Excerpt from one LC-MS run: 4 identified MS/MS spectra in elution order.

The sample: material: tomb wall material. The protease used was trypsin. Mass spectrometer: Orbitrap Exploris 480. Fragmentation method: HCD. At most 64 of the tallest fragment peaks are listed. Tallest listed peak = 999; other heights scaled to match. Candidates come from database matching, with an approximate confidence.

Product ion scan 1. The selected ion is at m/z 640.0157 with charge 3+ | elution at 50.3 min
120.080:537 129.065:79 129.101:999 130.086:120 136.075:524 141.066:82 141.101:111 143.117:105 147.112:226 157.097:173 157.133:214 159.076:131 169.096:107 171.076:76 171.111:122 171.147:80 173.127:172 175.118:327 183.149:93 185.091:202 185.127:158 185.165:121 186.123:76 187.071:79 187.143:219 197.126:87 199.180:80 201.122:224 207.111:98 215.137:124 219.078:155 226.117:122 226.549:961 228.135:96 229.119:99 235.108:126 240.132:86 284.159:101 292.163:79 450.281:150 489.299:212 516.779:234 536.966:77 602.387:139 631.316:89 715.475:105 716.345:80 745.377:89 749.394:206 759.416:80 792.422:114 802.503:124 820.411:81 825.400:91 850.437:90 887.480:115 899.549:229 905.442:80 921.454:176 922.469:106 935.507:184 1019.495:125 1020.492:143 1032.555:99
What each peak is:
y1 +K	147.112
y5	489.299
y6 +I	602.387
y7 +L	715.475
y8 +S	802.503
y9 +P	899.549
y9 2+	450.281
b2 +YK	292.163
b8	905.442
b9 +N	1019.495
y1-H2O	129.101
y1-NH3	130.086
Imm-Y	136.075
b9 13C	1020.492
Sequences that fit:
#1 YKPQDATTNPSLILAASK - 90%
Cleavages seen: 8 of 17
Neutral mass: 1917.025 Da

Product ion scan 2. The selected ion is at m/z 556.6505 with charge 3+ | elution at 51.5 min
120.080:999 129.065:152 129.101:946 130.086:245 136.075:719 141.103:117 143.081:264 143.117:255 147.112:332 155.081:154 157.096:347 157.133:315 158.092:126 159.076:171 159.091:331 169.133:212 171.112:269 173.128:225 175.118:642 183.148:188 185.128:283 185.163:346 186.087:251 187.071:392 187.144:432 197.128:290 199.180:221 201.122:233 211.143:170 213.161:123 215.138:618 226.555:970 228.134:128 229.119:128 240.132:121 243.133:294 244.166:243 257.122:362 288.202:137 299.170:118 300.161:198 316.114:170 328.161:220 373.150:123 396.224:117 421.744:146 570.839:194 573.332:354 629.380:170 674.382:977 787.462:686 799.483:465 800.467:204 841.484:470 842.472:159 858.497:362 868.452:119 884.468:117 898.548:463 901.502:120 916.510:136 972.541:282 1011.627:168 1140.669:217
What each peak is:
y1 +K	147.112
y7	799.483
y8 +V	898.548
y9 +I	1011.627
y10 +E	1140.669
y10 2+	570.839
b2 +VG	157.096
y1-NH3	130.086
y4-H2O 2+	228.134
a2	129.101
Sequences that fit:
#1 VGEEIEIVGLRPTQK - 99%
Cleavages seen: 6 of 14
Neutral mass: 1666.930 Da

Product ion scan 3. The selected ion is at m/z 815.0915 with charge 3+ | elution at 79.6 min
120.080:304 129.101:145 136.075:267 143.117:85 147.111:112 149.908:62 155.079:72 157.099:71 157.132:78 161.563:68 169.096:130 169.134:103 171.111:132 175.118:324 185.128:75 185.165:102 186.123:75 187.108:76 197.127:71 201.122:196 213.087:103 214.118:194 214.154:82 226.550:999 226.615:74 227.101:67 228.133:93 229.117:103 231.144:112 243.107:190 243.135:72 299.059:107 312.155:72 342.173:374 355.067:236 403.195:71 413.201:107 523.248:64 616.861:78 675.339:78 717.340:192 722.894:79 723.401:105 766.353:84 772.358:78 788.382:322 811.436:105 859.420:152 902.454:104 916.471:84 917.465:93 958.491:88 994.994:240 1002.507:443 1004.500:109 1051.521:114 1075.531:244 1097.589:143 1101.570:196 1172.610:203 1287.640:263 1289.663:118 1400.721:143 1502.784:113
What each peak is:
y1 +R	175.118
y6	717.340
y7 +A	788.382
y9 +TL	1002.507
y10 +V	1101.570
y11 +A	1172.610
y12 +D	1287.640
y13 +L	1400.721
y16 2+ +SET	859.420
y19 2+ +GTL	994.994
b2 +VN	214.118
b3 +Q	342.173
a2	186.123
int(NAG)	243.107
Imm-Y	136.075
Sequences that fit:
#1 VNQIGTLSETLDAVTLAHNAGYR - 99%
Cleavages seen: 12 of 22
Neutral mass: 2442.253 Da

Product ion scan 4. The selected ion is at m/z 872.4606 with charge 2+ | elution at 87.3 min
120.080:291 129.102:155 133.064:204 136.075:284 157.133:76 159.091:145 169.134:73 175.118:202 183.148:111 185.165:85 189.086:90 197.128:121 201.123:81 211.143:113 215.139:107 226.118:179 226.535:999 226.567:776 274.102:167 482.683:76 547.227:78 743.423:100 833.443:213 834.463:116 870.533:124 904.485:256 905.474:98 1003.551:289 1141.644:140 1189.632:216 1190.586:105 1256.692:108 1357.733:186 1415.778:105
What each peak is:
y1 +R	175.118
y7	870.533
y10 +GDV	1141.644
y11 +D	1256.692
y12 +T	1357.733
b3 +SEG	274.102
a2	189.086
Sequences that fit:
#1 SEGLTDGDVLLLENIR - 90%
Cleavages seen: 6 of 15
Neutral mass: 1742.907 Da